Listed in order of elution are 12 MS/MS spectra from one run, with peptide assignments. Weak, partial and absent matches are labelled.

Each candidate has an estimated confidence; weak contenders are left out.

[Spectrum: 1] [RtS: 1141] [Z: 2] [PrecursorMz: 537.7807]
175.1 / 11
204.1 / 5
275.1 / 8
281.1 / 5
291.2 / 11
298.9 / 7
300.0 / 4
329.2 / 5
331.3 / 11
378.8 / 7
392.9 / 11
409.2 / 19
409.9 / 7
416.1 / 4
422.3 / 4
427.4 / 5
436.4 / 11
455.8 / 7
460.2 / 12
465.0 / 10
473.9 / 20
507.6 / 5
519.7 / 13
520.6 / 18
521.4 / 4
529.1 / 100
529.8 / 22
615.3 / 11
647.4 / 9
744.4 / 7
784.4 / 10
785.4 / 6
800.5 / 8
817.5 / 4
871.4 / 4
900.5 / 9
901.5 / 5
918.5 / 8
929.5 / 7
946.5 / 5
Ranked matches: {"KELEDERR": "80%", "something else": "20%"}
Peak identities:
y(1)+ +R 175.1
y(2)+ +R 331.3
y(3)+ +E 460.2
y(6)+ +LED 817.5
y(6)++ 409.2
y(7)+ +E 946.5
y(7)++ 473.9
b(5)+ 615.3
b(6)+ +E 744.4
b(7)+ +R 900.5
y(6)-NH3+ 800.5
y(7)-NH3+ 929.5
y(7)-H2O++ 465.0
p-H2O++ 529.1
b(7)+ isotope 901.5

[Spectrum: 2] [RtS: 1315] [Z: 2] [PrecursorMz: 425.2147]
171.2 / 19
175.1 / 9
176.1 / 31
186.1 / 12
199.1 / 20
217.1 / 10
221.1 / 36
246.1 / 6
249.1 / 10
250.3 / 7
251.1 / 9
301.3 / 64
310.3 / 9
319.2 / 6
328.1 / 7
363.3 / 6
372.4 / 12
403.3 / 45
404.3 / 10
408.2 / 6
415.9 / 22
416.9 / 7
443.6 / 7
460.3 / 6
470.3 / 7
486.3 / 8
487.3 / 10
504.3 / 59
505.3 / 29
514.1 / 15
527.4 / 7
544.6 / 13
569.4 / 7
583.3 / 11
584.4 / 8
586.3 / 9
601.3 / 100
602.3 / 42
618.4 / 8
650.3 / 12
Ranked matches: {"FTPTGGNR": "70%", "something else": "30%"}
Peak identities:
y(1)+ +R 175.1
y(4)+ +GGN 403.3
y(5)+ +T 504.3
y(6)+ +P 601.3
y(6)++ 301.3
b(2)+ +FT 249.1
y(6)-H2O+ 583.3
a(2)+ 221.1
y(4)+ isotope 404.3
y(6)+ isotope 602.3

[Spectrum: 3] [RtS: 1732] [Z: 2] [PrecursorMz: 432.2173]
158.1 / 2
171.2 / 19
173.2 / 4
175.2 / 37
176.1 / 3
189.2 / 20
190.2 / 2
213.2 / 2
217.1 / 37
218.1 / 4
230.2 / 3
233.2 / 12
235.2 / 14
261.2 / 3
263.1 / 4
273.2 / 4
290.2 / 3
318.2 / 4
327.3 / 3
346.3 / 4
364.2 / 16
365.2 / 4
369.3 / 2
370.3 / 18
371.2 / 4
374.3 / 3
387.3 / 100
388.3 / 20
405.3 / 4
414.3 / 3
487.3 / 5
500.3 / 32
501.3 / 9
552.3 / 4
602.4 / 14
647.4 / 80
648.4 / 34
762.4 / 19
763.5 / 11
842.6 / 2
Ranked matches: {"TDFIPDR": "98%"}
Theoretical neutral mass: 862.4185 Da; Explained intensity: 80%; Bond coverage: 6 of 6
Peak identities:
y(1)+ +R 175.2
y(2)+ +D 290.2
y(3)+ +P 387.3
y(4)+ +I 500.3
y(5)+ +F 647.4
y(6)+ +D 762.4
b(2)+ +TD 217.1
b(3)+ +F 364.2
y(1)-NH3+ 158.1
y(2)-NH3+ 273.2
y(3)-H2O+ 369.3
y(3)-NH3+ 370.3
b(3)-H2O+ 346.3
a(2)+ 189.2
b(3)+ isotope 365.2
y(3)-NH3+ isotope 371.2
y(3)+ isotope 388.3
y(4)+ isotope 501.3
y(5)+ isotope 648.4
y(6)+ isotope 763.5

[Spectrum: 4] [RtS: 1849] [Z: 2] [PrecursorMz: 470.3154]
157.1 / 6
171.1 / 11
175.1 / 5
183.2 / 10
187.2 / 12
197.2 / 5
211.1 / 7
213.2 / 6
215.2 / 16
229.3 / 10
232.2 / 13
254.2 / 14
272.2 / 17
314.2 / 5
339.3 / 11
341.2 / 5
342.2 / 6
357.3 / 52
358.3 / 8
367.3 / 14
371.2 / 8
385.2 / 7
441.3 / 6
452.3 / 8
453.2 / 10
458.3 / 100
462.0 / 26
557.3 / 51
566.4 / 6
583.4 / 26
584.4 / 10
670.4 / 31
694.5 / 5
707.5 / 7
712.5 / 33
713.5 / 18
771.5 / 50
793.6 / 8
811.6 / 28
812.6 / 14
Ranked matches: {"KVEILPLK": "95%"}
Theoretical neutral mass: 938.6165 Da; Explained intensity: 28%; Bond coverage: 2 of 7
Peak identities:
y(6)+ 712.5
y(7)+ +V 811.6
y(6)-H2O+ 694.5
b(2)-NH3+ 211.1
b(3)-H2O+ or y(3)-H2O+ 339.3
y(3)+ or b(3)+ 357.3
y(5)+ or b(5)+ 583.4
y(6)+ isotope 713.5
y(7)+ isotope 812.6

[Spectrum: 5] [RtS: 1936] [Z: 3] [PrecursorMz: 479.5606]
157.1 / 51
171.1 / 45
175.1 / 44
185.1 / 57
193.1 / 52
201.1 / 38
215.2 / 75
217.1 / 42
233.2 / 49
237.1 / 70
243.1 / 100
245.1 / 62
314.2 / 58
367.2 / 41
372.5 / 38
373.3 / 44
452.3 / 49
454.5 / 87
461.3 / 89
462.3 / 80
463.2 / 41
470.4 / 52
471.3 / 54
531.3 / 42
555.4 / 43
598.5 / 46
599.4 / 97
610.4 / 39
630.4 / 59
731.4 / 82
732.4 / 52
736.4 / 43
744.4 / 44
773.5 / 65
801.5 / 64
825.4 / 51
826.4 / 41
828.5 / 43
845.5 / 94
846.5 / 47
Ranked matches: unknown

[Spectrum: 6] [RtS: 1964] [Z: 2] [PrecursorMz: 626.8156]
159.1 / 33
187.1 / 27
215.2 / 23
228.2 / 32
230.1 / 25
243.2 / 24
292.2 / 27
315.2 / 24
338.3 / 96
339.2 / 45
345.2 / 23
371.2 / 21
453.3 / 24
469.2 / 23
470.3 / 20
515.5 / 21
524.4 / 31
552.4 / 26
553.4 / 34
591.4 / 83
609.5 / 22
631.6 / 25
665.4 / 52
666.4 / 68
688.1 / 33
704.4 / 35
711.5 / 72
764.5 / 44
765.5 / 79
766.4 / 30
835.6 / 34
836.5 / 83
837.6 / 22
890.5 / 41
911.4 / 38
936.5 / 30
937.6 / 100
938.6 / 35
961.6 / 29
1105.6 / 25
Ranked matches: unassigned

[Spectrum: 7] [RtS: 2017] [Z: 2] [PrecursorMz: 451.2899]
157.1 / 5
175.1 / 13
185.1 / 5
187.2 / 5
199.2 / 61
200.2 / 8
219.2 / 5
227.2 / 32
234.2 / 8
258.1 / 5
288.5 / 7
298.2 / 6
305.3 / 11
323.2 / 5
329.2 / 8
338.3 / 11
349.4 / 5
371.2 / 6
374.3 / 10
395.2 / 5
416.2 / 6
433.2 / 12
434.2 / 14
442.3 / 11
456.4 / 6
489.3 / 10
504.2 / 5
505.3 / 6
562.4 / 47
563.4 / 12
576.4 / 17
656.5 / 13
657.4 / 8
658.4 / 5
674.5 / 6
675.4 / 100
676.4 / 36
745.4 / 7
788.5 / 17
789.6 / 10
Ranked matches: {"LLLGSLASK": "90%"}
Theoretical neutral mass: 900.5644 Da; Explained intensity: 67%; Bond coverage: 6 of 8
Peak identities:
y(2)+ +SK 234.2
y(3)+ +A 305.3
y(5)+ +SL 505.3
y(6)+ +G 562.4
y(7)+ +L 675.4
y(7)++ 338.3
y(8)+ +L 788.5
b(2)+ +LL 227.2
y(7)-H2O++ 329.2
b(3)-NH3+ 323.2
a(2)+ 199.2
a(5)+ 456.4
p-H2O++ 442.3
y(6)+ isotope 563.4
y(7)+ isotope 676.4
y(8)+ isotope 789.6

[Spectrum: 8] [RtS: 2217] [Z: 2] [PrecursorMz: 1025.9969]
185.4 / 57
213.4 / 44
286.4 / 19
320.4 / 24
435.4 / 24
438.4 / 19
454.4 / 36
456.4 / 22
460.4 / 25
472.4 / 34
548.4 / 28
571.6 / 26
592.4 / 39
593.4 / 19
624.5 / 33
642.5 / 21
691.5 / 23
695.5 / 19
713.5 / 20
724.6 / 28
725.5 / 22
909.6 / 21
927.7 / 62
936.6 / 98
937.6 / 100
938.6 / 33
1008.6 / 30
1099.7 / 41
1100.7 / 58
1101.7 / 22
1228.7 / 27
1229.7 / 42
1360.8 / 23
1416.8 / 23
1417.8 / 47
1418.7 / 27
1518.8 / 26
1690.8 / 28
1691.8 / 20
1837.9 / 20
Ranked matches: unidentified

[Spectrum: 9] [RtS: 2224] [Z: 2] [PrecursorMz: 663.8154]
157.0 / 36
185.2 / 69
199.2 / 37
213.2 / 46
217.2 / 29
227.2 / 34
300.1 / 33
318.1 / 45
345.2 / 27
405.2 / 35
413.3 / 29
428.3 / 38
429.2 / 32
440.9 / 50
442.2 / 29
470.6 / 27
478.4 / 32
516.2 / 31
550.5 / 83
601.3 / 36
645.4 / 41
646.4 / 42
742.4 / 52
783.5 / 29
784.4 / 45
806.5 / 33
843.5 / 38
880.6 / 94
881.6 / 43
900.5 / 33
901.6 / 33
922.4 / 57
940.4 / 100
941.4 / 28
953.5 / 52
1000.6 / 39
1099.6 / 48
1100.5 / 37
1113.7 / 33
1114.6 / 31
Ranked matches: none found

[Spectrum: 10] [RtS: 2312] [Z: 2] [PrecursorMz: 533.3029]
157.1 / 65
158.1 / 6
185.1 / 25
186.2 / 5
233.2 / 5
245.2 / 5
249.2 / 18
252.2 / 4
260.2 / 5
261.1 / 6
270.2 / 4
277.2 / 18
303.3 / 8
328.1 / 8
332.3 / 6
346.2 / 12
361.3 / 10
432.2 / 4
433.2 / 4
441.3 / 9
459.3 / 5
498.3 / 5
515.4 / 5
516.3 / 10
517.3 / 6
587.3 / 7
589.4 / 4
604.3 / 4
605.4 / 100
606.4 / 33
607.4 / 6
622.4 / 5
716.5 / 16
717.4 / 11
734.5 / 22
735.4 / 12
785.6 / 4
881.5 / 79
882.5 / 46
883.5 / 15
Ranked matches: {"ALFEPFTIK": "90%"}
Theoretical neutral mass: 1064.5906 Da; Explained intensity: 71%; Bond coverage: 5 of 8
Peak identities:
y(2)+ +IK 260.2
y(3)+ +T 361.3
y(5)+ +PF 605.4
y(5)++ 303.3
y(6)+ +E 734.5
y(7)+ +F 881.5
y(7)++ 441.3
b(2)+ +AL 185.1
b(3)+ +F 332.3
y(5)-H2O+ 587.3
y(6)-H2O+ 716.5
a(2)+ 157.1
y(5)+ isotope 606.4
y(6)+ isotope 735.4
y(7)+ isotope 882.5

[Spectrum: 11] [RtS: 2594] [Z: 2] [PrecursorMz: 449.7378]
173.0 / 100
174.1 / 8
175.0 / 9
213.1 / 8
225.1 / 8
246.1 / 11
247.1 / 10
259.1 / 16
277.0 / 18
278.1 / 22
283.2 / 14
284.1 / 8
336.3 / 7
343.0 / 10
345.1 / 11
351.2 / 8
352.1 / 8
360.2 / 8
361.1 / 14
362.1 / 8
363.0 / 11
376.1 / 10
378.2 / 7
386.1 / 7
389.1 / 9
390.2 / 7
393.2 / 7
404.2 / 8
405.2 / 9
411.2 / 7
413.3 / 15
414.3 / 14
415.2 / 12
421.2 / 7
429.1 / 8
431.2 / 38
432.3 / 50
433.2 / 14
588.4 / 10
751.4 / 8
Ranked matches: not identified

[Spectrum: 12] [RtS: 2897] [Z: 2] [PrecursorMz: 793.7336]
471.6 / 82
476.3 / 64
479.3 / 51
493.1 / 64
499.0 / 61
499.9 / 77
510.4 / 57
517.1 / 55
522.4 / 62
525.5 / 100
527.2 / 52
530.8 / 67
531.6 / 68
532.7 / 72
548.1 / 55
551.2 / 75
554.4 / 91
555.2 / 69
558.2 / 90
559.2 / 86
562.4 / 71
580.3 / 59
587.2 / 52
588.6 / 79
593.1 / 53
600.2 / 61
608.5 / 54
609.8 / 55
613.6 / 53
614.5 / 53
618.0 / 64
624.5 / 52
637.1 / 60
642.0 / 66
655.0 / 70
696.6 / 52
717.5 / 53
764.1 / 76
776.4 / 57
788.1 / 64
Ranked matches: unknown

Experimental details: Pooled cell aggregates bead-beaten, 30 kDa filter washed, FASP with DTT/iodoacetamide and trypsin; nanoLC C18 30 min gradient, Orbitrap Fusion Lumos positive ESI data-dependent acquisition, label-free. Recorded for this sample: organism: enrichment culture (Acetobacterium wieringae and Comamonas sp.); material: cells; medium: H2/bicarbonate minimal medium; treatment: no isoprene; time: 10 days. Protein cleavage by trypsin. Recorded with HCD fragmentation (instrument: Orbitrap Fusion Lumos). Expect fragment mass errors of up to 0.5 m/z.